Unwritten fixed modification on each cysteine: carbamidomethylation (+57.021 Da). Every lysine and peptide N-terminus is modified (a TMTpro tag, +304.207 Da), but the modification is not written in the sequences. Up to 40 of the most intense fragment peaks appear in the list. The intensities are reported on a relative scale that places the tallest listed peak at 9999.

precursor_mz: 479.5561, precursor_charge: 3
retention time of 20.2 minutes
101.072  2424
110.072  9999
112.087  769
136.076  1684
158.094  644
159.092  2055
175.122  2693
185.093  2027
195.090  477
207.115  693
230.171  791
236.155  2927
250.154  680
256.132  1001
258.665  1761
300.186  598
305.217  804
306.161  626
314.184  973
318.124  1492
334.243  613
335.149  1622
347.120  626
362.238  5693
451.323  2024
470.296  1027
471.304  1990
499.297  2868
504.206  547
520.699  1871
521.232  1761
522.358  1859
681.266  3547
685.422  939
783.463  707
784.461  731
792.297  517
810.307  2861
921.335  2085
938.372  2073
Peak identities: 110.072 immonium H, 362.238 b1+, 681.266 y4+, 499.297 b2+, 810.307 y5+, 175.122 y1+, 101.072 immonium Q, 921.335 y6-NH3+, 938.372 y6+, 159.092 immonium W, 471.304 a2+, 521.232 y3+, 335.149 y2+, 318.124 y2-NH3+, 314.184 b3++, 305.217 tag ion, 112.087 immonium R-NH3, 250.154 b2++, 158.094 y1-NH3+, 347.120 int(CW), 334.243 a1+, 504.206 y3-NH3+, 792.297 y5-H2O+
Top candidate: GHQECWCR (prob. 99%)
Elemental formula: C53[13C]7H90N18[15N]2O17S2 | Theoretical neutral mass: 1435.6410 Da | Precursor error: +3.8 ppm | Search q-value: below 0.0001 | Source protein: Geranylgeranyl transferase type-2 subunit alpha (Rabggta, Q9JHK4) | Protein positions: 336-343 | Species: Mus musculus | Precursor neutral mass: 1435.646 Da

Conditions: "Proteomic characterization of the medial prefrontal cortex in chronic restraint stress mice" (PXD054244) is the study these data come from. Source species: Mus musculus. Recorded for this sample: material: medial prefrontal cortex. Proteolysis: trypsin. Recorded on Orbitrap Fusion Lumos.